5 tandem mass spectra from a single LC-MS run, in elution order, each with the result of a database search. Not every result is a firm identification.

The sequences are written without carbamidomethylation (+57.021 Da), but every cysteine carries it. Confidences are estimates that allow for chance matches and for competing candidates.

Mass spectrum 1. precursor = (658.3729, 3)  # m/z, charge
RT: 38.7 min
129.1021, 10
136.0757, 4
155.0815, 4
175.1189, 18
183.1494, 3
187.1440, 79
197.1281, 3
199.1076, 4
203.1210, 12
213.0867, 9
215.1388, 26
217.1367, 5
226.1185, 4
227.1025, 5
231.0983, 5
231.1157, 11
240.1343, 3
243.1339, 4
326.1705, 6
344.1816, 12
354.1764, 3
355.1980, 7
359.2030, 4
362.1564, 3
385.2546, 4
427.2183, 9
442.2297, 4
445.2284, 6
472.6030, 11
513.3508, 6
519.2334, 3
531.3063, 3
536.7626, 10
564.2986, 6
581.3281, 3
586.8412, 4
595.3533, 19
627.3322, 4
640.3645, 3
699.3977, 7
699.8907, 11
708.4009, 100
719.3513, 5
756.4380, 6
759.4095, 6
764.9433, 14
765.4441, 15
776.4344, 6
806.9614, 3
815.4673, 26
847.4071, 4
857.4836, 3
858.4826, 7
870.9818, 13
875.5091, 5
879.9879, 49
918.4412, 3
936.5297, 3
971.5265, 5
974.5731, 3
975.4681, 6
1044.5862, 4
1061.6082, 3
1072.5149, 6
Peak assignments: y1 +R (175.1189), y7 (776.4344), y8 +V (875.5091), y9 +V (974.5731), y10 +S (1061.6082), y10^2 (531.3063), y11^2 +K (595.3533), y13^2 +PE (708.4009), y14^2 +L (764.9433), y15^2 +T (815.4673), y16^2 +E (879.9879), y17^2 +L (936.5297), b2 +TL (215.1388), b3 +E (344.1816), b4 +T (445.2284), y7-NH3 (759.4095), y8-NH3 (858.4826), y10-NH3 (1044.5862), y11-NH3^2 (586.8412), y13-H2O^2 (699.3977), y13-NH3^2 (699.8907), y15-NH3^2 (806.9614), y16-H2O^2 (870.9818), b2-H2O (197.1281), b3-H2O (326.1705), b4-H2O (427.2183), a2 (187.1440), int PE-CO (199.1076), int ET-H2O (213.0867), int PE (227.1025), int ET (231.0983), int LE (243.1339), int PEK (355.1980), int PEKS (442.2297), int PEKSVV (640.3645), y14^2+i (765.4441)
Putative peptide: TLETLPEKSVVGTSSLRR, probability 99%

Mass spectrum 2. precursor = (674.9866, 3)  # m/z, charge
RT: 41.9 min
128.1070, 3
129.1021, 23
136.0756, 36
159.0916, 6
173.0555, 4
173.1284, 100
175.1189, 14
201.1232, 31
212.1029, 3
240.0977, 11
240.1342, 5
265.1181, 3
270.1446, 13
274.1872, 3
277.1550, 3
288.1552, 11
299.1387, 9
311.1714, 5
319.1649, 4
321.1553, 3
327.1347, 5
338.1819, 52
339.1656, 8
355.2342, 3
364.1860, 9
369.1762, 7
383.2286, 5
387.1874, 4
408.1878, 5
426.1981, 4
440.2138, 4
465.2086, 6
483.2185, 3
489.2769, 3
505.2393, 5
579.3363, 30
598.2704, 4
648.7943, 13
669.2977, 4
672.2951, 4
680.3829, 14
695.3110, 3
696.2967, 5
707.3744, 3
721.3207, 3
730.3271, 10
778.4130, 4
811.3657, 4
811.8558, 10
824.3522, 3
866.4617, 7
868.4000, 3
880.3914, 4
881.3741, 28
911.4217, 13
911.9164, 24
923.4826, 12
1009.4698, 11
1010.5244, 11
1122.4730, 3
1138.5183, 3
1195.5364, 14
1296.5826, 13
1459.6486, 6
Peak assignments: y1 +R (175.1189), y2 +Y (338.1819), y5 +N[Deamidated]QD (696.2967), y6 +Q (824.3522), y7 +G (881.3741), y8 +K (1009.4698), y8^2 (505.2393), y9 +E (1138.5183), y10 +G (1195.5364), y10^2 (598.2704), y11 +T (1296.5826), y11^2 (648.7943), y12 +Y (1459.6486), y12^2 (730.3271), y13^2 +Y (811.8558), y14^2 +L (868.4000), y15^2 +S (911.9164), b2 +SI (201.1232), b3 +S (288.1552), y2-NH3 (321.1553), y12-H2O^2 (721.3207), b3-H2O (270.1446), b4-H2O (383.2286), a2 (173.1284), int YT (265.1181), int LY (277.1550), int YY-CO (299.1387), int YY (327.1347), int SLY (364.1860), immonium Y (136.0756)
Putative peptide: SISLYYTGEKGQN[Deamidated]QDYR, probability 45%; SISLYYTGEKGQNQ[Deamidated]DYR, probability 35%; SISLYYTGEKGQ[Deamidated]NQDYR, probability 15%
Positional isomers that this scan does not fully resolve.

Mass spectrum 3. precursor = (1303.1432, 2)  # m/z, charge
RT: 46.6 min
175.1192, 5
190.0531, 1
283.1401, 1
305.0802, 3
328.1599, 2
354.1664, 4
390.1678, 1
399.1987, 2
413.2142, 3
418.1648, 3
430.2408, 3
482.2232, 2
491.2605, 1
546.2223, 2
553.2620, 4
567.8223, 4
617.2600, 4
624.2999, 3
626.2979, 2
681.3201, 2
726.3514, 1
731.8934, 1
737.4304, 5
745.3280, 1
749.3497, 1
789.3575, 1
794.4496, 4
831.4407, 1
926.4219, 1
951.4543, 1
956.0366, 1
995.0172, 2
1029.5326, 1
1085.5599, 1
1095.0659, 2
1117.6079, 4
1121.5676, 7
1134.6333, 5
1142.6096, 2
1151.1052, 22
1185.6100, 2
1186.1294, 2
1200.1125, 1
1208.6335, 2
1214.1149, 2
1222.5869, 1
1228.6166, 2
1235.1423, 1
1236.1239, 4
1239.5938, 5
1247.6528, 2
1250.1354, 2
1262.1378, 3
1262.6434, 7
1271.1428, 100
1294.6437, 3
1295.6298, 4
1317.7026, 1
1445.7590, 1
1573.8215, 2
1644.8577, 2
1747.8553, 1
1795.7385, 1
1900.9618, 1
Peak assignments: y1 +R (175.1192), y4 +PSA (430.2408), y7 +PPL (737.4304), y8 +G (794.4496), y11 +PSR (1134.6333), y15^2 (731.8934), y17^2 +AQ (831.4407), y21^2 (995.0172), y24^2 +LQA (1151.1052), b1 +[Acetyl]-M[Oxidation] (190.0531), b2 +D (305.0802), b3 +L (418.1648), b4 +Q (546.2223), b5 +A (617.2600), y4-NH3 (413.2142), y11-NH3 (1117.6079), y13-NH3 (1317.7026), y15-NH3 (1445.7590), y16-NH3 (1573.8215), y17-NH3 (1644.8577), y20-NH3 (1900.9618), y23-H2O^2 (1085.5599), y25-NH3^2 (1200.1125), b3-CH4SO (354.1664), b4-CH4SO (482.2232), b5-CH4SO (553.2620), b6-CH4SO (624.2999), b7-CH4SO (681.3201), b10-CH4SO (951.4543), a3 (390.1678), parent-CH4SO^2 (1271.1428), int QAQ (328.1599), int AQAQ (399.1987)
Putative peptide: [Acetyl]-M[Oxidation]DLQAAGAQAQGAAEPSRGPPLPSAR, probability 99%

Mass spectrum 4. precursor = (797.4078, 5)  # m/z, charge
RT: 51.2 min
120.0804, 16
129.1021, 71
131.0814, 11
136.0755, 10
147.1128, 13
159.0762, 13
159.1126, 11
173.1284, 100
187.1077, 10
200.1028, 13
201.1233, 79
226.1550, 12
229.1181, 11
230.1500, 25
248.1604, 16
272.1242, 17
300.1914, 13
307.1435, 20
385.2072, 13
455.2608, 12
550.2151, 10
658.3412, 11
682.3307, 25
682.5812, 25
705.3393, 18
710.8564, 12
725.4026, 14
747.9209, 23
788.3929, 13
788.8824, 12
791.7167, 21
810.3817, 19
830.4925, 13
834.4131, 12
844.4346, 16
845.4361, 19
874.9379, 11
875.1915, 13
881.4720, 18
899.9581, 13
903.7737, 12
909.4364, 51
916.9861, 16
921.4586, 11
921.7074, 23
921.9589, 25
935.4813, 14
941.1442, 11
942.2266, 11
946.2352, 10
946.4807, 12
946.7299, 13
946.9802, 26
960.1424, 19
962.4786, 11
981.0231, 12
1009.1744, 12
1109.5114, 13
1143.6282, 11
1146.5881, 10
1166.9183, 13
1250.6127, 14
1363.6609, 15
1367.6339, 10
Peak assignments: y1 +K (147.1128), y2 +C (307.1435), y6 (810.3817), y15^2 (935.4813), y20^2 (1250.6127), y22^2 +PE (1363.6609), y22^3 (909.4364), b2 +SL (201.1233), b3 +V (300.1914), b11 (1143.6282), y1-H2O (129.1021), y7-NH3 (921.4586), a2 (173.1284), immonium F (120.0804)
Putative peptide: SLVSVTKEGLELPEDEEEKKKMEESKAKFENLCK with an M+1 precursor, probability 90%

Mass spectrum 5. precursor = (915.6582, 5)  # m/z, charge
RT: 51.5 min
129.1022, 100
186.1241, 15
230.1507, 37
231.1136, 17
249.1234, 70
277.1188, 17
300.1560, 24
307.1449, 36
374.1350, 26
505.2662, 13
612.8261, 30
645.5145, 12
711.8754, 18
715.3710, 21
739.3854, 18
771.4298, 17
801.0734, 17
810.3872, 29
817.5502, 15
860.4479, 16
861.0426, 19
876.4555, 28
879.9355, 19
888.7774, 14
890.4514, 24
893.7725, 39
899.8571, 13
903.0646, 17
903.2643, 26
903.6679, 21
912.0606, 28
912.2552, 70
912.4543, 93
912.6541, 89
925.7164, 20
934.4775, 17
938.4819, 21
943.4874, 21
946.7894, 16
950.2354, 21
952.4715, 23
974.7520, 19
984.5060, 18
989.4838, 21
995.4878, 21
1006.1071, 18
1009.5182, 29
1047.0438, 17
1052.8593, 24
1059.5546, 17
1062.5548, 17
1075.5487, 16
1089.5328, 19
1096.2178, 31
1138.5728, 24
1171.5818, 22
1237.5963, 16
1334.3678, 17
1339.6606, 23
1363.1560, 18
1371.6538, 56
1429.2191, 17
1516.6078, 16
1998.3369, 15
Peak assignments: y2 +CK (307.1449), y6 (810.3872), y7 +K (938.4819), y8 +A (1009.5182), y8^2 (505.2662), y10^2 +SK (612.8261), y15^2 (943.4874), y19^3 (801.0734), y22^2 +PED (1371.6538), y23^3 +L (952.4715), y24^3 +E (995.4878), y29^3 (1171.5818), b2 +EF (277.1188), b8 (876.4555), b10 +SV (1062.5548), b14^2 (739.3854), b16^2 +LE (860.4479), y1-H2O (129.1022), y15-H2O^2 (934.4775), y22-CH4SO^2 (1339.6606), y22-NH3^2 (1363.1560), b3-H2O (374.1350), a2 (249.1234), parent-H2O^5 (912.0606), parent-NH3^5 (912.2552), int EGL (300.1560), parent-NH3^5+i (912.4543), parent-NH3^5+2i (912.6541)
Putative peptide: EFDGKSLVSVTKEGLELPEDEEEKKKM[Oxidation]EESKAKFENLCK, probability 90%

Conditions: Sample origin: Homo sapiens. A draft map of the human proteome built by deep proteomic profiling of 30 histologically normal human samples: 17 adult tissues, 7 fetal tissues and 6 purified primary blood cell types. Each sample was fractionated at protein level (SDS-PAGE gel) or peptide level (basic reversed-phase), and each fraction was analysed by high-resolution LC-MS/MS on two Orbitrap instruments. Enzyme: trypsin. Tandem mass spectra were obtained by HCD.